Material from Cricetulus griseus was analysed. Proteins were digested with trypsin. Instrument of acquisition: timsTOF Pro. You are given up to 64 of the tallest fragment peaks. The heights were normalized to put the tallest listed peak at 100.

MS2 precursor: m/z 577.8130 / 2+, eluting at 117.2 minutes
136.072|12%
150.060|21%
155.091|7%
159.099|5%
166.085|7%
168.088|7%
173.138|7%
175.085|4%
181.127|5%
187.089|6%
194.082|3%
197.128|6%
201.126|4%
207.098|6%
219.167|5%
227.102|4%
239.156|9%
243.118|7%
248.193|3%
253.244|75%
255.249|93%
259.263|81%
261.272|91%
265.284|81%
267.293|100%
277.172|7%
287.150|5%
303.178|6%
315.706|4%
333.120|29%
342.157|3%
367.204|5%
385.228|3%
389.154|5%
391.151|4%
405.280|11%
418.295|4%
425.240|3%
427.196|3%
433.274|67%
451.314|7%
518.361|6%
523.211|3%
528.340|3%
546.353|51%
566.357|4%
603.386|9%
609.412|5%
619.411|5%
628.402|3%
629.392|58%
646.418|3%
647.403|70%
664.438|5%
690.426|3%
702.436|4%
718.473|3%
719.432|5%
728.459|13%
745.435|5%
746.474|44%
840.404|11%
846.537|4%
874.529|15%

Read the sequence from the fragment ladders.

Precursor m/z = 577.8130, charge = 2+, neutral mass = 1153.611 Da.

Beginning at a proton (1.007), read the b ions from the N-terminus:
b1 433.274: +432.267 = Q with the terminal +304.21
b2 546.353: +113.079 = L/I
b3 647.403: +101.050 = T
b4 746.474: +99.071 = V
b5 874.529: +128.055 = Q
MH+ less water exceeds the last b ion by 262.08, corresponding to a gap consistent with D + F, or D + M(+15.99), or M + M

The steps fix (tmtpro)-QLTVQ(262.08 Da), where a mass stands for residues that they leave open. L is written for L/I.

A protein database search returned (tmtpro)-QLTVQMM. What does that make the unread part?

262.08 = MM (calculated 262.081)
The whole peptide comes to 1153.616 Da, against 1153.611 measured.

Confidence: very high
Annotated peaks: 647.403 [b_3]; 433.274 [b_1]; 629.392 [b_3-H2O]; 546.353 [b_2]; 746.474 [b_4]; 150.060 [y_1]; 874.529 [b_5]; 728.459 [b_4-H2O]; 405.280 [a_1]; 518.361 [a_2]; 619.411 [a_3]; 846.537 [a_5]; 718.473 [a_4]; 528.340 [b_2-H2O]